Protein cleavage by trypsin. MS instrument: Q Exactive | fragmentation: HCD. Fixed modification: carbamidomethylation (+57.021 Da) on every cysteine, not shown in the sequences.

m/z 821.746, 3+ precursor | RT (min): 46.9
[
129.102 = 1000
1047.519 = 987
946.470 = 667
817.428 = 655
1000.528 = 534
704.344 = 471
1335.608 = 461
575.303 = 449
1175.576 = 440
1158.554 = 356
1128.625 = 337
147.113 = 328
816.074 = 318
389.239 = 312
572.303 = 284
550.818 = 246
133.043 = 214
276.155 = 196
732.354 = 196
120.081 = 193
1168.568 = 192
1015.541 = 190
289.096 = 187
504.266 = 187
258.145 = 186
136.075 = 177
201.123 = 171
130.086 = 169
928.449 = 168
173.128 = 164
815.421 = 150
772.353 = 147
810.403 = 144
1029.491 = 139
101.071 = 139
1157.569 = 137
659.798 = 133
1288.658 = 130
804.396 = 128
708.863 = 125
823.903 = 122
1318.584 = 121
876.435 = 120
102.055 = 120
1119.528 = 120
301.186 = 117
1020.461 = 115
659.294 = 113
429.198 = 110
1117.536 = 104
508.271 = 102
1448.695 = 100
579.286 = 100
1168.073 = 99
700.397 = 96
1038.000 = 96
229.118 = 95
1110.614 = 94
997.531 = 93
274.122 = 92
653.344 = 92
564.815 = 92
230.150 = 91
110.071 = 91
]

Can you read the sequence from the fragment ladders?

Converting the precursor at m/z 821.746 (3+) to neutral mass gives 2462.216 Da.

y series, C-terminal residue first, counted from water plus a proton (19.018):
y1 147.113: +128.095 = K
y2 276.155: +129.042 = E
y3 389.239: +113.084 = L/I
y4 504.266: +115.027 = D
y5 575.303: +71.037 = A
y6 704.344: +129.041 = E
y7 817.428: +113.084 = L/I
y8 946.470: +129.042 = E
y9 1047.519: +101.049 = T
y10 1175.576: +128.057 = Q
y11 1335.608: +160.032 = C(+57.02)
y12 1448.695: +113.087 = L/I
Beyond the last y ion, up to the whole peptide (MH+): 1014.53 = a stretch of undetermined residues

b series, read from the N-terminus, starting from a proton (1.007):
b2 230.150: +229.143 = a mass that would fit K + T
b? 572.303: +342.153 = a stretch of undetermined residues
b? 700.397: +128.094 = K
b? 815.421: +115.024 = D
b? 1015.541: +200.120 = a mass that would fit L/I + S, or T + V
b? 1128.625: +113.084 = L/I
b? 1288.658: +160.033 = C(+57.02)

So far the sequence reads <gap 229.143><gap 342.153>KD<gap 200.120>LCQTELEADLEK, with masses in place of the unread parts. I and L are not distinguished.

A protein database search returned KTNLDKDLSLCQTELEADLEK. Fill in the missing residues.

The gap of 229.143 is KT, calculated 229.143.
The gap of 342.153 is NLD, calculated 342.154.
The gap of 200.120 is LS, calculated 200.116.
The peptide's calculated mass is 2462.221 Da.

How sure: confident, 99%
What each peak is: immonium Q = 101.071 | immonium E = 102.055 | y1-H2O = 129.102 | y1-NH3 = 130.086 | immonium C(cam) = 133.043 | y1 = 147.113 | internal-LS-CO = 173.128 | internal-LS = 201.123 | internal-LD = 229.118 | b2 = 230.150 | y2-H2O = 258.145 | internal-LC = 274.122 | y2 = 276.155 | internal-CQ = 289.096 | y3 = 389.239 | internal-LEAD = 429.198 | y4 = 504.266 | b9^2+ = 508.271 | b10^2+ = 564.815 | b5 = 572.303 | y5 = 575.303 | y10-H2O^2+ = 579.286 | y11-NH3^2+ = 659.798 | b6 = 700.397 | y6 = 704.344 | b12^2+ = 708.863 | b7 = 815.421 | prec-NH3^3+ = 816.074 | y7 = 817.428 | b14^2+ = 823.903 | y8 = 946.470 | b9-H2O = 997.531 | b9 = 1015.541 | b18^2+ = 1038.000 | y9 = 1047.519 | b10-H2O = 1110.614 | y19^2+ = 1117.536 | b10 = 1128.625 | y10-H2O = 1157.569 | y10-NH3 = 1158.554 | y20^2+ = 1168.073 | y20^2+ 13C = 1168.568 | y10 = 1175.576 | b11 = 1288.658 | y11-NH3 = 1318.584 | y11 = 1335.608 | y12 = 1448.695